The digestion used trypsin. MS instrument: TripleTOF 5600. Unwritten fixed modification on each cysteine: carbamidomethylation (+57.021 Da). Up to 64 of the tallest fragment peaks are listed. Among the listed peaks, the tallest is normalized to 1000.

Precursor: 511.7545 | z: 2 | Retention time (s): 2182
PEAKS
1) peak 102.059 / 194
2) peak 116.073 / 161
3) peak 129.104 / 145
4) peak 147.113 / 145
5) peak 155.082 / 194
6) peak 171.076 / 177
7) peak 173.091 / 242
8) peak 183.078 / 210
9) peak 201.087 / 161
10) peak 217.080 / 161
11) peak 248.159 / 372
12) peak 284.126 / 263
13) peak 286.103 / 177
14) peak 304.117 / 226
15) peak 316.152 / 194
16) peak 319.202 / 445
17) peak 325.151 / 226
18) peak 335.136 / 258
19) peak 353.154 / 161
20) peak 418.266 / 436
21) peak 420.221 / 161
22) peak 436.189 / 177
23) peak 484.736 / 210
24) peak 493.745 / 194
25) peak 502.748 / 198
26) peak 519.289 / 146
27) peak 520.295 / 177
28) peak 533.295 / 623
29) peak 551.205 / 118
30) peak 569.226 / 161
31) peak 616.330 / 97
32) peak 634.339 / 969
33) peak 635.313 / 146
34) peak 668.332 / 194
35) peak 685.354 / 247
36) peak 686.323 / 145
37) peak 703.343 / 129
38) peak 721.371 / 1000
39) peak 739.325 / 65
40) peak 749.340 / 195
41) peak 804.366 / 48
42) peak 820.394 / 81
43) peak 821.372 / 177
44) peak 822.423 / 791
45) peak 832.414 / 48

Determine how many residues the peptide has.
10 residues.

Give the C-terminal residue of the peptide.
K = lysine.

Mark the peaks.
  721.371 y7
  634.339 y6
  822.423 y8
  533.295 y5
  418.266 y4
  248.159 y2
  284.126 b3-H2O
  173.091 a2
  183.078 b2-H2O
  502.748 prec-H2O²⁺
  316.152 TDV internal
  201.087 b2
  217.080 TD internal
  147.113 y1
  616.330 y6-H2O

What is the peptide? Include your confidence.
EATSTDVATK
ID confidence: 99%

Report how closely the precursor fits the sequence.
From the calculated m/z, 511.7537, an error of +1.6 ppm follows.

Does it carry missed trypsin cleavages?
Count: 0.

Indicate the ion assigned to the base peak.
The identity of the m/z 721.371 peak is y7: the last 7 residues (STDVATK), charge 1+.